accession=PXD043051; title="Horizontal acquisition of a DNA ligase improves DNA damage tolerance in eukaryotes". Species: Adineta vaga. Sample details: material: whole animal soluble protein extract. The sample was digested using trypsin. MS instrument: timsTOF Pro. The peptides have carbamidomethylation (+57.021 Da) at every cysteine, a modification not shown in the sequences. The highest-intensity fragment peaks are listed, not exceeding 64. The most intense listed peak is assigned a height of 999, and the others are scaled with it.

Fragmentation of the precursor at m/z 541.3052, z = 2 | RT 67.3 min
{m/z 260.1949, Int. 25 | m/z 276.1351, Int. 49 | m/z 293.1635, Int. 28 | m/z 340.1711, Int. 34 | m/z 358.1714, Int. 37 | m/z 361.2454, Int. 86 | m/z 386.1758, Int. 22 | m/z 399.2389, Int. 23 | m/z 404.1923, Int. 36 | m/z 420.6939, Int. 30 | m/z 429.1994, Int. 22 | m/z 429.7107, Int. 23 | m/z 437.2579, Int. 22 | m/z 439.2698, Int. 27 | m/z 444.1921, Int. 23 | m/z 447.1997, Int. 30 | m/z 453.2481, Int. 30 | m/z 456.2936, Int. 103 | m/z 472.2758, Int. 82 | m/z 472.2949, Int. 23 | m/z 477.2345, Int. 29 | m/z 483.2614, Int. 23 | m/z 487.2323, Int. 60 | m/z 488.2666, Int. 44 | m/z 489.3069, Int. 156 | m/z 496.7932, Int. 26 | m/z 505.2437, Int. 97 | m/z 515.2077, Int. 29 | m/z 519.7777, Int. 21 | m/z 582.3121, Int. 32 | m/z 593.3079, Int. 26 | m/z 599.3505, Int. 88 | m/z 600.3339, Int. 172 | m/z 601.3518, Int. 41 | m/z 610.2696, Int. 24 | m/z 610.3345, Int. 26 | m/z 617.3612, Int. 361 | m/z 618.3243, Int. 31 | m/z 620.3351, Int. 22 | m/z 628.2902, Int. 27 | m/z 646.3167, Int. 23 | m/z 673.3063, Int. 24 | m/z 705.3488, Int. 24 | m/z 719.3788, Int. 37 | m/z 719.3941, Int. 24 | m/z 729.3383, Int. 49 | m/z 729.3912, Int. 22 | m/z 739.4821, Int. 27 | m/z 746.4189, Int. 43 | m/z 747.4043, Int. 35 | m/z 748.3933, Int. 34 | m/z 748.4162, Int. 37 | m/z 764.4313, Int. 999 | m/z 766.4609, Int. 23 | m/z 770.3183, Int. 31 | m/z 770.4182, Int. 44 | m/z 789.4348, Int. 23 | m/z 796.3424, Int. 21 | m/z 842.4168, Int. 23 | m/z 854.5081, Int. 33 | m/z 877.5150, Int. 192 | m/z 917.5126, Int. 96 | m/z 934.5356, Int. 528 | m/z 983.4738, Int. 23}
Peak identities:
y2 +IK	260.19
y3 +T	361.25
y4 +Q	489.31
y5 +Q	617.36
y6 +F	764.43
y7 +I	877.52
y8 +G	934.54
b5	593.31
y4-NH3	472.28
y5-H2O	599.35
y5-NH3	600.33
y6-H2O	746.42
y6-NH3	747.40
y8-NH3	917.51
internal FQ	276.14
internal QQT	358.17
internal FQQ	404.19
internal FQQT	505.24
Candidates, best first:
  FGIFQQTIK | very strong, 99%
Modified residues: none
Mass error: -0.9 ppm
Cleavages seen: 7 of 8
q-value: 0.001
Residues whose order the peaks leave open: I8-K9